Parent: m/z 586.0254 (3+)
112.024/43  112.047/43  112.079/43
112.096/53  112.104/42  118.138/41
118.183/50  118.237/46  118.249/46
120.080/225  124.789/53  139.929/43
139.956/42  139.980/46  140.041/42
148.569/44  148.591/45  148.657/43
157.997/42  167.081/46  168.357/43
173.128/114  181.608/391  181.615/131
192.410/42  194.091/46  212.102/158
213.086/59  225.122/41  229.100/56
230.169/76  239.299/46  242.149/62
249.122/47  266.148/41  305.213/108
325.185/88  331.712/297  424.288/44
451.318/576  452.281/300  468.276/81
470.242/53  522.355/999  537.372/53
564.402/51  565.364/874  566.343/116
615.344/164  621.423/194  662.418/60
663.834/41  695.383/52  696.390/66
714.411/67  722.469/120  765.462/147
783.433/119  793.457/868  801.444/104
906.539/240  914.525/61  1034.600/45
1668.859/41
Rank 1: (+304.21)-FLPMLQTVAK(+304.21)
Confidence: firm, 99%
Also possible: nothing close
PTMs: a TMTpro tag on the N-terminus and a TMTpro tag on K10
Chemical formula: C70[13C]14H140N14[15N]4O19S
Calculated mass: 1755.0614 Da
Error: -4.0 ppm
Protein match: Myosin light polypeptide 6 (MYL6, P60660)
Order not fixed by the main ion series: none
Explained peaks:
120.080  immonium F
229.100  int. PM
242.149  int. LQ
305.213  intact tag
424.288  a1
451.318  y1
452.281  b1
470.242  int. PMLQ
522.355  y2
537.372  a2
565.364  b2
621.423  y3
662.418  b3
722.469  y4
765.462  a4
793.457  b4
906.539  b5
1034.600  b6

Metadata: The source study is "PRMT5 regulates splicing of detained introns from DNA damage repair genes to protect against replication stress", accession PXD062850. Derived from Homo sapiens. Experimental condition: material: Merkel cell carcinoma cells. Digestion protease: trypsin. Spectra were recorded on Orbitrap Eclipse using HCD fragmentation.